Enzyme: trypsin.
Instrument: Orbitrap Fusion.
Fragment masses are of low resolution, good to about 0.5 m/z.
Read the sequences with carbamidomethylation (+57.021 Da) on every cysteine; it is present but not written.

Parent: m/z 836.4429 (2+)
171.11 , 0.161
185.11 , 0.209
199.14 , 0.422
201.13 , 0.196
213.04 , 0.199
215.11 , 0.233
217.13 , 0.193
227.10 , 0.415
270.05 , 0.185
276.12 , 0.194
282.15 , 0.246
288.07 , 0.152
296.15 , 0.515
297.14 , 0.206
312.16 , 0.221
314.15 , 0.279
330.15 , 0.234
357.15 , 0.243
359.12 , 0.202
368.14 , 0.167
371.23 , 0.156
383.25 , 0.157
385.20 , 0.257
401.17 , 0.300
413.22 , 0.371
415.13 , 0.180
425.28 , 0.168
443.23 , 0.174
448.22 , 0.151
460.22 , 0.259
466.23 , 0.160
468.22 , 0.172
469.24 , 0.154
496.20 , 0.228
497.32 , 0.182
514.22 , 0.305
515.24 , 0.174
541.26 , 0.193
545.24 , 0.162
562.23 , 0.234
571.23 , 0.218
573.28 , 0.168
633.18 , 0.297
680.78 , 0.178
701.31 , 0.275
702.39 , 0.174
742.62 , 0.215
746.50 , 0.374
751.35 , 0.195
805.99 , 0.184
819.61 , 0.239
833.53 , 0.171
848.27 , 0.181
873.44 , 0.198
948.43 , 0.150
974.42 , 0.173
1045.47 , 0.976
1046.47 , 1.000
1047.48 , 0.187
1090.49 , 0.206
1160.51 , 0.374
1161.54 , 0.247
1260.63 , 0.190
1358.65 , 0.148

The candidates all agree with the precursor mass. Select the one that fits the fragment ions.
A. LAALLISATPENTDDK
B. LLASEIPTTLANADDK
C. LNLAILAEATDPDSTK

B: LLASEIPTTLANADDK.

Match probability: 0.95
Annotation: a2 at 199.14, b2 at 227.10, a4 at 357.15, y3-H2O at 359.12, b4 at 385.20, y4 at 448.22, b5-H2O at 496.20, b5 at 514.22, y5 at 562.23, y6 at 633.18, y7 at 746.50, y9 at 948.43, y10 at 1045.47